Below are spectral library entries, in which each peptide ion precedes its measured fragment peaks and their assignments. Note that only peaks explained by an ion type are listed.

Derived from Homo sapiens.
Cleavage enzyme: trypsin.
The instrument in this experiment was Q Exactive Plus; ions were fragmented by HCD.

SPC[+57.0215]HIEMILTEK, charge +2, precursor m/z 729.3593
```
129.102; 96 [y1-H2O+]
130.086; 38 [y1-NH3+]
133.043; 40 [immonium C(cam)]
147.113; 90 [y1+]
157.097; 54 [a2+]
258.142; 37 [y2-H2O+]
276.156; 43 [y2+]
298.098; 41 [int. C[+57.0215]H]
377.205; 60 [y3+]
482.182; 40 [b4+]
595.264; 39 [b5+]
637.320; 53 [y10++]
685.847; 45 [y11++]
720.861; 39 [precursor-NH3++]
855.362; 46 [b7+]
863.455; 100 [y7+]
968.426; 56 [b8+]
976.550; 54 [y8+]
1113.583; 57 [y9+]
```
Estimated confidence: near certain